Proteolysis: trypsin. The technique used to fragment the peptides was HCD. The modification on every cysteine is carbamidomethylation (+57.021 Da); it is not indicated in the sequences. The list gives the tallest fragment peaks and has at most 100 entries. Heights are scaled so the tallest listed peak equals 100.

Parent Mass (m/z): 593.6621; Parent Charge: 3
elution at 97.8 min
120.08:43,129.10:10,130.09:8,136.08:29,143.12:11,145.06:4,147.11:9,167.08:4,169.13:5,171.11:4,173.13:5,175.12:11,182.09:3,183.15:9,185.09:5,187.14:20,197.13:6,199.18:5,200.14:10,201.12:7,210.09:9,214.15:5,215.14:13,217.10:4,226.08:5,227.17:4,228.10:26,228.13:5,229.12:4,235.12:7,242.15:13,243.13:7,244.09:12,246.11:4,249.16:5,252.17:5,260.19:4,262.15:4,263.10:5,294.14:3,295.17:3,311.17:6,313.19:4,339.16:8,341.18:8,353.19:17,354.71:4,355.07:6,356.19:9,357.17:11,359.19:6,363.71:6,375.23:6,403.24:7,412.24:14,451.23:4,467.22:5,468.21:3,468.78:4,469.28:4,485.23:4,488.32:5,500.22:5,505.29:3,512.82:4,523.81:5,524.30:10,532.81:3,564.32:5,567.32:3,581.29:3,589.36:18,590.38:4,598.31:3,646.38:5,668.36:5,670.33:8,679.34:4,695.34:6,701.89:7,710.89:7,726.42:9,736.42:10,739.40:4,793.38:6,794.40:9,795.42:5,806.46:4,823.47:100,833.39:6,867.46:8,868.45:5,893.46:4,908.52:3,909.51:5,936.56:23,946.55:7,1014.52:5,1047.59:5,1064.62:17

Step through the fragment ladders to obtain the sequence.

A neutral mass of 1777.964 Da follows from the precursor at m/z 593.6621 with charge 3+.

y-ion series, C-terminus onward, starting at 19.018 (water plus a proton):
y1 175.12: +156.10 = R
y2 262.15: +87.03 = S
y3 375.23: +113.08 = L/I
y4 488.32: +113.09 = L/I
y5 589.36: +101.04 = T
y6 726.42: +137.06 = H
y7 823.47: +97.05 = P
y8 936.56: +113.09 = L/I
y9 1064.62: +128.06 = Q
Spacing between the final y ion and MH+: 714.35 = an unresolved gap

b-ion ladder, read starting at the N-terminus, from a single proton (1.007):
b? 145.06: +144.05 = a gap, perhaps G + S
b? 246.11: +101.05 = T
b? 359.19: +113.08 = L/I

Joining the ladders at b 359.19 and y 1064.62: 356.17 = an unresolved gap

That gives [144.05 Da]TL[356.17 Da]QLPHTLLSR; these steps do not settle the rest. L is written for L/I.

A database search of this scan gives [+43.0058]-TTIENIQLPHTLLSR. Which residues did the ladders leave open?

144.05 Da is [+43.0058]-T, whose residues add up to 144.053.
356.17 Da is ENI, whose residues add up to 356.170.
Peptide mass: 1777.969 Da (calculated).

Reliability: very strong
Explained peaks: 145.06 = b1; 175.12 = y1; 228.10 = b2-H2O; 246.11 = b2; 262.15 = y2; 339.16 = IEN-H2O internal; 341.18 = b3-H2O; 354.71 = y6-H2O(2+); 356.19 = NIQ internal; 357.17 = IEN internal; 359.19 = b3; 363.71 = y6(2+); 375.23 = y3; 403.24 = y7-H2O(2+); 412.24 = y7(2+); 468.78 = y8(2+); 469.28 = y8(2+) M+1; 485.23 = ENIQ internal; 488.32 = y4; 523.81 = y9-H2O(2+); 524.30 = y9-NH3(2+); 532.81 = y9(2+); 589.36 = y5; 646.38 = y11(2+); 701.89 = y12-H2O(2+); 710.89 = y12(2+); 726.42 = y6; 806.46 = y7-NH3; 823.47 = y7; 936.56 = y8; 1047.59 = y9-NH3; 1064.62 = y9